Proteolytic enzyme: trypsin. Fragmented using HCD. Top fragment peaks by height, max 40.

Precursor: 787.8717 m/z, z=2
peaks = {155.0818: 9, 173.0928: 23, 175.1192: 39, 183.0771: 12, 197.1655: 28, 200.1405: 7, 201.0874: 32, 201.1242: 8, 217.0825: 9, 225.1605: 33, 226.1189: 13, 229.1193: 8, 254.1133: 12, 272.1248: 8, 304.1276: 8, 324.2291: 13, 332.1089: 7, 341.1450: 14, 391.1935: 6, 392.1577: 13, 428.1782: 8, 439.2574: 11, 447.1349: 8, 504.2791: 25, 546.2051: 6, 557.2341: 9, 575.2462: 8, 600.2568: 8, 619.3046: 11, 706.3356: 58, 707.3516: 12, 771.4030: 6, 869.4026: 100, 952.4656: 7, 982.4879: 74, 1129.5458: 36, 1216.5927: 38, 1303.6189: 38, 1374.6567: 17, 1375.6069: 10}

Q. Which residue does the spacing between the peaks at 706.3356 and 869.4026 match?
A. They sit 163.0670 apart, and that matches tyrosine (Y) (residue mass 163.0633).

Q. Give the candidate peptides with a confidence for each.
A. EAASSFLYSDLTDR (prob. 0.99)

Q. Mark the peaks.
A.
173.0928: a2
175.1192: y1
183.0771: b2-H2O
201.0874: b2
201.1242: int(DL-CO)
217.0825: int(TD)
229.1193: int(DL)
254.1133: b3-H2O
272.1248: b3
341.1450: b4-H2O
391.1935: y3
428.1782: b5-H2O
504.2791: y4
575.2462: b6-H2O
619.3046: y5
706.3356: b7
869.4026: b8
982.4879: y8
1129.5458: y9
1216.5927: y10
1303.6189: y11
1374.6567: y12

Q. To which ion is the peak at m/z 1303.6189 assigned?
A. The ion y11 gives the peak at m/z 1303.6189; it corresponds to the last 11 residues (SSFLYSDLTDR), charge 1+.

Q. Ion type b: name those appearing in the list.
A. b2, b3, b7 and b8.

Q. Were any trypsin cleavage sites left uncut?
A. None present.

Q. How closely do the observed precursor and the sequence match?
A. The expected m/z is 787.8703, making the error +1.8 ppm.